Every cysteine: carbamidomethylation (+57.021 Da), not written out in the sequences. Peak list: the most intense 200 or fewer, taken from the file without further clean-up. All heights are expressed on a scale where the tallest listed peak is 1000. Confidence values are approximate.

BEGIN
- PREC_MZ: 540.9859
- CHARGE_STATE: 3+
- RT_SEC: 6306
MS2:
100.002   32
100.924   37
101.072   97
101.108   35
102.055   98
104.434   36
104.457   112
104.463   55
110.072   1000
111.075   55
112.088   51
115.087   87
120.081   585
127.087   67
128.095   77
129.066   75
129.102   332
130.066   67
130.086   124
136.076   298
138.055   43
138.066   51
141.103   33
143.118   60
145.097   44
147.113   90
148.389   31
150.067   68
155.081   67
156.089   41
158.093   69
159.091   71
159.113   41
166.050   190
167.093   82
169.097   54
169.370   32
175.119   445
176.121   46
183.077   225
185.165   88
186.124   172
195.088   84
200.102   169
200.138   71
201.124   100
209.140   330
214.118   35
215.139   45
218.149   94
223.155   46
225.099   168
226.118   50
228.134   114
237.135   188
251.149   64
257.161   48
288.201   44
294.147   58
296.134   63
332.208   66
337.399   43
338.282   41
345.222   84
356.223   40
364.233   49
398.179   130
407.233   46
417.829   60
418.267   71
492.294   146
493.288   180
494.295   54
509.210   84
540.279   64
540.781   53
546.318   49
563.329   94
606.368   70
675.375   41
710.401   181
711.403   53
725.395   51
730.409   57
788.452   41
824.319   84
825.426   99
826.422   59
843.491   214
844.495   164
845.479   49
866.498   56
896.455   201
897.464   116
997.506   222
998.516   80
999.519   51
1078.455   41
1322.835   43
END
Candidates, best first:
1) NKIHIINLEQTVAK (prob. 0.99)
PTMs: none
Mass error: -0.0 ppm
Explained intensity: 27%
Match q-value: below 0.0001
From protein: Small ribosomal subunit protein uS2 (rpsB, Q7WJ94)
Organism: Bordetella bronchiseptica
Measured neutral mass: 1619.936 Da
Annotation:
147.113: y1
218.149: y2
159.113: y3^2
418.267: y4
546.318: y5
675.375: y6
788.452: y7
356.223: b3
493.288: b4
606.368: b5
129.102: y1-18
130.086: y1-17
200.138: y2-18
201.124: y2-17
226.118: b2-17
364.233: IHI internal
101.072: immonium Q
101.108: immonium K
102.055: immonium E
110.072: immonium H
111.075: immonium H 13C
494.295: b4 13C

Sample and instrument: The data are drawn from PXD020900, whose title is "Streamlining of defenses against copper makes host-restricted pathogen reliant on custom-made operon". Species: Bordetella bronchiseptica. Recorded for this sample: material: cells; medium: Stainer-Scholte medium. Proteolytic enzyme: trypsin. The experiment used Q Exactive as its mass spectrometer.